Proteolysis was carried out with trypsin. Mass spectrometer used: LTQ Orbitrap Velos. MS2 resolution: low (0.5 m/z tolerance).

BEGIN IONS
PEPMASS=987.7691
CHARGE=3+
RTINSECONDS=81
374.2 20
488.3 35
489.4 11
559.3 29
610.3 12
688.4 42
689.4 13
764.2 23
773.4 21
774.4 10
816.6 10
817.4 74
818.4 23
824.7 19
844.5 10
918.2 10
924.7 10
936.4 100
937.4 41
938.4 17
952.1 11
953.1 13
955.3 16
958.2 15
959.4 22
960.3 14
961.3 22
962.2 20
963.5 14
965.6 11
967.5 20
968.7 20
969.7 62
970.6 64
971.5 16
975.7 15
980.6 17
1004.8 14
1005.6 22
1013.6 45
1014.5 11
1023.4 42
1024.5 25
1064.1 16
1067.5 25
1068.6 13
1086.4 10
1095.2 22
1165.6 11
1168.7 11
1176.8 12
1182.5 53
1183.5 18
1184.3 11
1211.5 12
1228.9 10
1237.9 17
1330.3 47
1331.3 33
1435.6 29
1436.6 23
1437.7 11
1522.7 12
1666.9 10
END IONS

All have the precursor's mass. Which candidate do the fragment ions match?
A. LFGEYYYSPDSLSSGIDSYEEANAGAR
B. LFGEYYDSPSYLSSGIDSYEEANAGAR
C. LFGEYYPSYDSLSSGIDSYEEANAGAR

A.

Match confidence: confident
Peak assignments: y4+ (374.2) | y5+ (488.3) | y5+ iso1 (489.4) | y6+ (559.3) | b5+ (610.3) | y7+ (688.4) | y7+ iso1 (689.4) | y15++ (764.2) | b6+ (773.4) | b6+ iso1 (774.4) | y8+ (817.4) | y8+ iso1 (818.4) | b7+ (936.4) | b7+ iso1 (937.4) | y19++ (969.7) | y9+ (980.6) | y20++ (1013.6) | b8+ (1023.4) | b8+ iso1 (1024.5) | b19-H2O++ (1064.1) | y10+ (1067.5) | y10+ iso1 (1068.6) | y21++ (1095.2) | y22++ (1176.8) | y11+ (1182.5) | y11+ iso1 (1183.5) | b24++ (1330.3) | b12+ (1435.6) | b12+ iso1 (1436.6) | b13+ (1522.7) | b15+ (1666.9)